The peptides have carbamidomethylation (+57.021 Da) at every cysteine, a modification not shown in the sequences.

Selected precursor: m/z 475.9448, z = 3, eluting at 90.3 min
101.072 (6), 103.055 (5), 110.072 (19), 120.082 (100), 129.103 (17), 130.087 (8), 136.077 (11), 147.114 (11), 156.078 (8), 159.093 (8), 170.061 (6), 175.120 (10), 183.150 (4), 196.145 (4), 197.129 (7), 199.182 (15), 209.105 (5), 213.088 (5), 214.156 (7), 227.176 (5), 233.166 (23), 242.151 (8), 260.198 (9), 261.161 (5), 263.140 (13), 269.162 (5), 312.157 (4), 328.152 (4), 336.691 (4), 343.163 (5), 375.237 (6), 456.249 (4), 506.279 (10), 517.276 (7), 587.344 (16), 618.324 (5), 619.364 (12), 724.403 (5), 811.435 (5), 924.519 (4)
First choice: FLQLLSHPTELK, 0.99
Formula: C67H108N16O18 | Mass error: +6.9 ppm | Bonds covered: 7 of 11 | Observed mass: 1424.813 Da | Residues whose order the peaks leave open: F1-L2, Q3-L4, P8-E10
Annotated peaks:
  147.114 y(1)
  260.198 y(2)
  587.344 y(5)
  724.403 y(6)
  811.435 y(7)
  924.519 y(8)
  261.161 b(2)
  129.103 y(1)-H2O
  130.087 y(1)-NH3
  233.166 a(2)
  199.182 int. LL-CO
  214.156 int. LQ-CO
  227.176 int. LL
  242.151 int. LQ
  328.152 int. PTE
  101.072 imm(Q)
  110.072 imm(H)
  120.082 imm(F)

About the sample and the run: Sample organism: Candida albicans. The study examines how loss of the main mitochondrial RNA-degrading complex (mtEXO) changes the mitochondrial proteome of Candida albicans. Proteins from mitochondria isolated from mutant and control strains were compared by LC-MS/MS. Recorded for this sample: material: isolated mitochondria; extract: FASP trypsin digest. Peptides were generated by digestion with trypsin. The instrument in this experiment was LTQ Orbitrap Elite; ions were fragmented by HCD.